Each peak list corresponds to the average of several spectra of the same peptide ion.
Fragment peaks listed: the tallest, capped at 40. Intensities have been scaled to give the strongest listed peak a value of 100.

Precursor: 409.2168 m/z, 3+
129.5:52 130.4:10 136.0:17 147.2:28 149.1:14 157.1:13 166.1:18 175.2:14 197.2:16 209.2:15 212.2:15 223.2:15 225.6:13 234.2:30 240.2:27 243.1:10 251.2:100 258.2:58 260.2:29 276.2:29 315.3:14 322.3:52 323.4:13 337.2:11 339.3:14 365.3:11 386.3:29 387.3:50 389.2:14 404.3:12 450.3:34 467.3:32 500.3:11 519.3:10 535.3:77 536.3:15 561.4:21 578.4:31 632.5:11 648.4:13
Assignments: 147.2 -> y(1), 223.2 -> a(2), 251.2 -> b(2), 258.2 -> y(2)-18, 276.2 -> y(2), 322.3 -> b(3), 337.2 -> b(6)-18^2, 386.3 -> y(3)-18, 387.3 -> y(3)-17, 404.3 -> y(3), 450.3 -> b(4), 535.3 -> y(4), 536.3 -> y(4) M+1, 578.4 -> b(5), 648.4 -> y(5)
Top hit: LHAQQIMQEK
Est. probability: 99%
Intensity explained: 56%
Order taken from the database: L1-H2

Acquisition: The sample under study is from Zea mays. Fragmentation type: HCD. Fragment masses are of low resolution, good to about 0.5 m/z.